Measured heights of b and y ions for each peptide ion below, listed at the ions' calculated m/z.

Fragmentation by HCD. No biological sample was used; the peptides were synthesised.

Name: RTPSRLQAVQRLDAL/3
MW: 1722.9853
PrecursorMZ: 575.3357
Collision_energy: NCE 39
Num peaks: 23
132.102 66 y1
203.139 32 y2
258.156 41 b2
299.675 49 b5++
356.217 7 b6++
420.246 29 b7++
442.241 24 b4
455.764 46 b8++
505.299 83 b9++
569.328 100 b10++
587.351 17 y5
641.883 10 y11++
647.379 2 b11++
685.399 10 y12++
703.921 5 b12++
711.426 10 b6
715.410 41 y6
733.926 95 y13++
784.449 24 y14++
814.478 39 y7
885.515 59 y8
1013.574 27 y9
1126.658 20 y10

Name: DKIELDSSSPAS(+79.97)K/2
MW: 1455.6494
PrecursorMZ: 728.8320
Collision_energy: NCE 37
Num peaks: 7
147.113 22 y1
244.129 100 b2
357.213 72 b3
482.201 15 y4
486.256 20 b4
599.340 11 b5
801.399 8 b7

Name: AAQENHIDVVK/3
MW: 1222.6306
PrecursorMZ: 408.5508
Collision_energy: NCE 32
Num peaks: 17
143.081 50 b2
147.113 100 y1
246.181 40 y2
271.140 2 b3
345.250 24 y3
355.713 14 y6++
412.735 12 y7++
460.277 28 y4
477.256 7 y8++
541.285 4 y9++
573.361 23 y5
576.804 10 y10++
651.284 1 b6
710.420 11 y6
824.462 9 y7
879.396 5 b8
953.505 8 y8